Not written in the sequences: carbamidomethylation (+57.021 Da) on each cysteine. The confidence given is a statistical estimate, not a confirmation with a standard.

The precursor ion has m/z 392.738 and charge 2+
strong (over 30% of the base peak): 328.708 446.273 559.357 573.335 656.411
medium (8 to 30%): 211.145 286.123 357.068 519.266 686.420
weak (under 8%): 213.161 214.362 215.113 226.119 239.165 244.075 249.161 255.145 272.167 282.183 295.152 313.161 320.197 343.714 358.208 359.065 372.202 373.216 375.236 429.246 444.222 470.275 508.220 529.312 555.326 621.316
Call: GAPLAK(lac)R (moderate, 75%)
Precursor neutral mass: 783.461 Da
What each peak is: {"y3": 446.273, "y5++": 328.708, "y4": 559.357, "y5": 656.411, "PL internal": 211.145, "y2": 375.236, "y5-NH3++": 320.197, "y3-NH3": 429.246, "y2-NH3": 358.208, "b3": 226.119, "APL internal": 282.183}

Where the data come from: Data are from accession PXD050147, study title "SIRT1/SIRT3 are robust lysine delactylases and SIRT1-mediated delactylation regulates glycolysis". Sample: Homo sapiens. Enzymatic digestion was performed using trypsin. Spectra were acquired by HCD fragmentation; the instrument was Q Exactive HF.